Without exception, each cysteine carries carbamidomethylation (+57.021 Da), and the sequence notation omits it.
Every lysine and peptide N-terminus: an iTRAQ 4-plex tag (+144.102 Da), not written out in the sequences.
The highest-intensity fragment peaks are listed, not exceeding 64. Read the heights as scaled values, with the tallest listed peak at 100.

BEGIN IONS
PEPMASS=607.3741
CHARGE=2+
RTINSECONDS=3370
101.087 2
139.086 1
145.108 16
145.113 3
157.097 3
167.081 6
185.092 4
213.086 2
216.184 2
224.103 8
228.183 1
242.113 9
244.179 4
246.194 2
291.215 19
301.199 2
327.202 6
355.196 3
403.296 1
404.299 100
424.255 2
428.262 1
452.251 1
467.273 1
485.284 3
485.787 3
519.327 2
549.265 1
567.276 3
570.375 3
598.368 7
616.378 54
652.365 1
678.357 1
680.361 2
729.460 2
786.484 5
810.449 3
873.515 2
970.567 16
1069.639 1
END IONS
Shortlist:
1. VPSGLPDLK (confidence 0.99)
Mods: only the fixed ones | Formula: C50[13C]6H96N12[15N]2O15 | Precursor mass error: +1.2 ppm | Backbone bonds with an ion: 8 of 8 | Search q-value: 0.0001 | Protein match: Biglycan (BGN, P21810) | Residues: 292-300 | Protein's organism: Homo sapiens | Measured neutral mass: 1212.734 Da | Order not fixed by the main ion series: none
Fragment ions: 145.108 (cleaved tag); 157.097 (PS-28 internal); 167.081 (PS-18 internal); 185.092 (PS internal); 213.086 (PD internal); 216.184 (a1); 224.103 (PSG-18 internal); 242.113 (PSG internal); 244.179 (b1); 291.215 (y1); 355.196 (PSGL internal); 404.299 (y2); 428.262 (b3); 452.251 (PSGLP internal); 467.273 (b4-18); 485.284 (b4); 485.787 (y8^2); 519.327 (y3); 567.276 (PSGLPD internal); 570.375 (a5); 598.368 (b5); 616.378 (y4); 729.460 (y5); 786.484 (y6); 810.449 (b7); 873.515 (y7); 970.567 (y8)

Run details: The sample material stems from Homo sapiens. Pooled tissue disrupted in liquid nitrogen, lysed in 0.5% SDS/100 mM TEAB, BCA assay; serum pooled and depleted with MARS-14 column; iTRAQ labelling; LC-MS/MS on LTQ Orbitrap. Recorded for this sample: material: brain vessel tissue; groups in itraq mix: control and three intracranial aneurysm subgroups (pooled). Protease used: trypsin. These are HCD spectra acquired on LTQ Orbitrap.